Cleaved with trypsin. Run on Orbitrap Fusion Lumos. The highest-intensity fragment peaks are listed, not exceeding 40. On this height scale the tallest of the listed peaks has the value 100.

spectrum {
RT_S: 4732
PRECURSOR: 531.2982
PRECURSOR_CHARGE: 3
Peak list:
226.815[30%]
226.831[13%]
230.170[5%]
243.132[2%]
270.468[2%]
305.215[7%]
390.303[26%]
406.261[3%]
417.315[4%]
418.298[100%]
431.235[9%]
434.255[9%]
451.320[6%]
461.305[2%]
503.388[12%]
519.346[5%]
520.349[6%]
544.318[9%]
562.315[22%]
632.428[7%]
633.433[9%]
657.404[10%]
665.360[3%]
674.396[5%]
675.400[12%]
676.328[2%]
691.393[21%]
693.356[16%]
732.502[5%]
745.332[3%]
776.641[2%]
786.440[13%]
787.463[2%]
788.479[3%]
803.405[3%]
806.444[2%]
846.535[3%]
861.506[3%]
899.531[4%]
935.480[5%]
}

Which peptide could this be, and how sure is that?
(tmtpro)-EQMLELLQQR [confident]

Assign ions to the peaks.
431.235 (y3), 544.318 (y4), 657.404 (y5), 786.440 (y6), 899.531 (y7), 434.255 (b1), 562.315 (b2), 693.356 (b3), 806.444 (b4), 935.480 (b5), 676.328 (b3-NH3), 406.261 (a1), 665.360 (a3), 305.215 (whole tag)